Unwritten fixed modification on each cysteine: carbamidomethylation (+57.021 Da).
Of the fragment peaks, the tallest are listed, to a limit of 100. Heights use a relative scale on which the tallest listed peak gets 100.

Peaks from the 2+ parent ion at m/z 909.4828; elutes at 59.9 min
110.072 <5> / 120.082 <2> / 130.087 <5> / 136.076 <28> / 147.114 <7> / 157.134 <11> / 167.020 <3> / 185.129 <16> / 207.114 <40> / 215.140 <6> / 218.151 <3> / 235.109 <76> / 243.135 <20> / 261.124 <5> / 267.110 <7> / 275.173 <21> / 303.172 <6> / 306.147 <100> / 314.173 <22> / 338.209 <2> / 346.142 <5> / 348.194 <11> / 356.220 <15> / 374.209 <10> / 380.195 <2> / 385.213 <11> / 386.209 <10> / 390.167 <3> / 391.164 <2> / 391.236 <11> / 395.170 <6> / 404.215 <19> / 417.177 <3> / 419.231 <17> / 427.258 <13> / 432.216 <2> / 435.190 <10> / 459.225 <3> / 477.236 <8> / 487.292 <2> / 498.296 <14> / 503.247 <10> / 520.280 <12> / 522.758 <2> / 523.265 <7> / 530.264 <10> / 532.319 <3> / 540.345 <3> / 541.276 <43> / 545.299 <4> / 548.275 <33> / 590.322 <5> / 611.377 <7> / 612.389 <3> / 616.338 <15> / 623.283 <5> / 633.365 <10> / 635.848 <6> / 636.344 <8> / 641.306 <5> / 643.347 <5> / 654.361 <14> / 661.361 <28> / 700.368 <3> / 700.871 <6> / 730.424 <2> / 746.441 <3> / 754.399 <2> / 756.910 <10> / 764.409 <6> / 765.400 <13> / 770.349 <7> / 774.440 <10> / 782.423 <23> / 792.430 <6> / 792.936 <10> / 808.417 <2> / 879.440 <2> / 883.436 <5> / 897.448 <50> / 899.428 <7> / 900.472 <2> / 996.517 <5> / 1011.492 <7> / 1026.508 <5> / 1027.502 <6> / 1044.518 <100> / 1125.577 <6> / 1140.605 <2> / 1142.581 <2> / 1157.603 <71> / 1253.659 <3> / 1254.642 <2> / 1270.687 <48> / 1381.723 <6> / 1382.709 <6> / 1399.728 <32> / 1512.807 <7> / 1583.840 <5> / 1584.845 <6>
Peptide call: AYALELLFDQLHEGAK (confidence 0.99)
PTMs: none
Chemical formula: C84H128N20O25
Theoretical neutral mass: 1816.9359 Da
Precursor mass error: +8.3 ppm
Explained intensity: 84%
Bonds covered: 14 of 15
Protein: Protein-L-isoaspartate(D-aspartate) O-methyltransferase (PCMT1, P22061)
Protein's organism: Homo sapiens
Precursor neutral mass: 1816.951 Da
Order not shown by the fragments: A1-Y2
Identified fragments:
- 306.147: b3
- 1044.518: y9
- 235.109: b2
- 1157.603: y10
- 897.448: y8
- 1270.687: y11
- 541.276: y5
- 207.114: a2
- 548.275: b5
- 1399.728: y12
- 136.076: imm(Y)
- 661.361: b6
- 782.423: y7
- 314.173: int(ALE)
- 275.173: y3
- 243.135: int(LE)
- 404.215: y4
- 419.231: b4
- 185.129: int(AL)
- 356.220: int(LEL)
- 654.361: y6
- 427.258: int(ALEL)
- 765.400: y7-NH3
- 520.280: a5
- 157.134: int(AL-CO)
- 391.236: a4
- 348.194: int(YAL)
- 530.264: b5-H2O
- 774.440: b7
- 633.365: a6
- 386.209: y4-H2O
- 756.910: y13 2+
- 792.936: y14 2+ isotope
- 477.236: int(YALE)
- 636.344: y6-H2O
- 1512.807: y13
- 523.265: y5-H2O
- 267.110: int(HE)
- 147.114: y1
- 1584.845: y14 isotope
- 215.140: int(LE-CO)
- 1382.709: y12-NH3
- 1381.723: y12-H2O
- 764.409: y7-H2O
- 395.170: int(HEGA)
- 792.430: y14 2+
- 635.848: y11 2+
- 130.087: y1-NH3
- 643.347: b6-H2O
- 1026.508: y9-H2O
- 1583.840: y14
- 110.072: imm(H)
- 1253.659: y11-NH3
- 218.151: y2
- 700.368: y12 2+
- 338.209: int(LEL-H2O)
- 900.472: parent-H2O 2+
- 120.082: imm(F)
- 879.440: y8-H2O
- 391.164: int(FDQ)
- 522.758: y9 2+
- 380.195: int(LHE)

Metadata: The sample under study is from Homo sapiens. For these spectra the fragmentation method was HCD.